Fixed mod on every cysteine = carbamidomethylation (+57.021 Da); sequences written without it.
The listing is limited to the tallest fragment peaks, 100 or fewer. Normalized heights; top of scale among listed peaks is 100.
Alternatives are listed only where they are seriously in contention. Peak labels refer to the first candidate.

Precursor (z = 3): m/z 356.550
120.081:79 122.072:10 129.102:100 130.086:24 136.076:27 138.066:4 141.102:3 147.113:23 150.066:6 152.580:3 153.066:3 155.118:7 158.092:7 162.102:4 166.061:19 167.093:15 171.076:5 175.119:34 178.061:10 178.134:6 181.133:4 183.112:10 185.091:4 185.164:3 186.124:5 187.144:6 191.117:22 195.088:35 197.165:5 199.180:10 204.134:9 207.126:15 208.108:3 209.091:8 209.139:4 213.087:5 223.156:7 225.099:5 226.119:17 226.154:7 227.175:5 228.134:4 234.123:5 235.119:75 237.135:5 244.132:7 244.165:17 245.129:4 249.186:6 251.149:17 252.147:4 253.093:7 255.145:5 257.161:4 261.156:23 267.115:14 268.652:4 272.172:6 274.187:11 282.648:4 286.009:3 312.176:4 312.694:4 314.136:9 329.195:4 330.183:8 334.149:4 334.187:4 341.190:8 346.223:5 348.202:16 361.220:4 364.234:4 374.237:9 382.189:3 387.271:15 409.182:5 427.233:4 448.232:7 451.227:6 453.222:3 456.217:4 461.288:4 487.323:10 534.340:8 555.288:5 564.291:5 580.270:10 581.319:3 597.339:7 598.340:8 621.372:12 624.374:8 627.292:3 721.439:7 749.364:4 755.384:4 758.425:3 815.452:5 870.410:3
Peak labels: [(147.113, "y1 +K"), (261.156, "y2 +N"), (374.237, "y3 +I"), (487.323, "y4 +L"), (244.165, "y4 2+"), (624.374, "y5 +H"), (312.694, "y5 2+"), (721.439, "y6 +P"), (361.220, "y6 2+"), (581.319, "b5"), (129.102, "y1-H2O"), (130.086, "y1-NH3"), (244.132, "y2-NH3"), (183.112, "b2-NH3"), (329.195, "b3-H2O"), (330.183, "b3-NH3"), (427.233, "b4-NH3"), (564.291, "b5-NH3"), (282.648, "b5-NH3 2+"), (348.202, "int(PHL)"), (364.234, "int(HLI)"), (382.189, "int(FPH)"), (453.222, "int(AFPH)"), (461.288, "int(PHLI)"), (120.081, "F immonium")]
Interpretation: KAFPHLINK (0.99)
PTMs: none
Chemical formula: C51H82N14O11
Calculated mass: 1066.6287 Da
Explained intensity: 37%
Bond coverage: 6 of 8
Source protein: Acetate kinase (ackA, B4EZD9)
Location: 136-144
Species: Proteus mirabilis
Order taken from the database: K1-F3
Further peaks fit a co-eluting peptide: LHGHSFLVR [z=3] - y1 175.119, b2 251.149, y2 274.187, y3 387.271, y4 534.340, y5 621.372, y6 758.425, y7 815.452

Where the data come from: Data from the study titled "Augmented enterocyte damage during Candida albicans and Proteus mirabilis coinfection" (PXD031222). Species in the dataset: Candida albicans and Proteus mirabilis HI4320. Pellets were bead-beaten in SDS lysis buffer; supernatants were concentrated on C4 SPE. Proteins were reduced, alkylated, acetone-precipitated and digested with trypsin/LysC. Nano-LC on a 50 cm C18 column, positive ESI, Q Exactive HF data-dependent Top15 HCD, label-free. The sample: strain: HI4320; medium: KBM cell culture medium; treatment: none (unconditioned medium); time: 5 h. enzyme=trypsin. Acquired on Q Exactive HF.